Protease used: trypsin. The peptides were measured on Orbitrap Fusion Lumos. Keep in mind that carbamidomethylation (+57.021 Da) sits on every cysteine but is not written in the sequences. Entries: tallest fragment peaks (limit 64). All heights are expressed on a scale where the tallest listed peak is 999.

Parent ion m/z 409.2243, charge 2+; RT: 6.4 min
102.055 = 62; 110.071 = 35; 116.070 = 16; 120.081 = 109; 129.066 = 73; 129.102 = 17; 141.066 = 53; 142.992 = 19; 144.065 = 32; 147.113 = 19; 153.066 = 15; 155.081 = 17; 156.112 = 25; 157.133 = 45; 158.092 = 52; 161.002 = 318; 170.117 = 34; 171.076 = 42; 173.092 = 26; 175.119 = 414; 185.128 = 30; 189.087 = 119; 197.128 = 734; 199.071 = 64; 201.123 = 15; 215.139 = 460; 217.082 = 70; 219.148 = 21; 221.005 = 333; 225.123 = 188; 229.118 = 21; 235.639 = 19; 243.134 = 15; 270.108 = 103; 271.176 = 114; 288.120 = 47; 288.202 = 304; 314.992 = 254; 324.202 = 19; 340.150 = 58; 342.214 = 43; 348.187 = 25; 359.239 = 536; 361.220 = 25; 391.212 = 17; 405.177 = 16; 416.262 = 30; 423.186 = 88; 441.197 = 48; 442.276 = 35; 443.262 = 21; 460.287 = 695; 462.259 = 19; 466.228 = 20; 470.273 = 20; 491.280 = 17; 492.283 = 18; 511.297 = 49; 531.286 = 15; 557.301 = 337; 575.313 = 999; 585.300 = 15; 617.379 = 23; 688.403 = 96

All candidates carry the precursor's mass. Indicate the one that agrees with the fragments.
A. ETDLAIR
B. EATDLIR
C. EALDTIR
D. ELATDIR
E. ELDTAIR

(E)
Matches among the b and y ions: 4 for A, 3 for B, 3 for C, 5 for D and 7 for E.

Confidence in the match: 0.99
Peak assignments:
a1 102.055
int(TA-H2O) 155.081
int(AI-CO) 157.133
y1-NH3 158.092
int(TA) 173.092
y1 175.119
int(AI) 185.128
int(DT-CO) 189.087
int(DT-H2O) 199.071
int(LD-CO) 201.123
a2 215.139
int(DT) 217.082
b2-H2O 225.123
int(LD) 229.118
b2 243.134
int(DTA-H2O) 270.108
y2-NH3 271.176
int(DTA) 288.120
y2 288.202
b3-H2O 340.150
y3-NH3 342.214
y3 359.239
b4-H2O 441.197
y4-H2O 442.276
y4-NH3 443.262
y4 460.287
y5-H2O 557.301
y5 575.313
y6 688.403